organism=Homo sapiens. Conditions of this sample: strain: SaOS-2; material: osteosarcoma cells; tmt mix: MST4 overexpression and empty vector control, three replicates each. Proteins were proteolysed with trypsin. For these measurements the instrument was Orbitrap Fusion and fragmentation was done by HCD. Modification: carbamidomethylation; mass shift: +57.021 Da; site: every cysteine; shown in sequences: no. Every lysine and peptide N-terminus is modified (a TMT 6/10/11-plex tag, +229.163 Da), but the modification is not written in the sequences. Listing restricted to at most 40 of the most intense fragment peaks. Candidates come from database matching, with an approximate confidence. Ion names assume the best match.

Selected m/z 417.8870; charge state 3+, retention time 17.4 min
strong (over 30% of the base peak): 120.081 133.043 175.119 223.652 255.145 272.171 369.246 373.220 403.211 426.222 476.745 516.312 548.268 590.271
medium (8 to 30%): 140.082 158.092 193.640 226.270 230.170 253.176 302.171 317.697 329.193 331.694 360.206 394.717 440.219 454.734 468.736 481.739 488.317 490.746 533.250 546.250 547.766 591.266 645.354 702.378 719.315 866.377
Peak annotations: y1 175.12, y2 272.17, y3 373.22, y4 533.25, y5 590.27, y6 719.32, y7 866.38, b1(2+) 193.64, b3(2+) 331.69, b4(2+) 360.21, b5(2+) 440.22, b6(2+) 490.75, y1-17 158.09, y2-17 255.15, b2-17 516.31, b3-17 645.35, b4-17 702.38, b6-18(2+) 481.74, imm(F) 120.08, imm(C(cam)) 133.04, tag ion 230.17
Proposed peptide: RFEGCTPR
Reliability: high
Molecular formula: C50[13C]4H87N16[15N]O15S
Calculated mass: 1250.6393 Da
Precursor mass error: -0.1 ppm
Cleavages seen: 7 of 7
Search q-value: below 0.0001
From protein: 2-oxoglutarate and iron-dependent oxygenase domain-containing protein 3 (OGFOD3, Q6PK18)
Location: 99-106
Species: Homo sapiens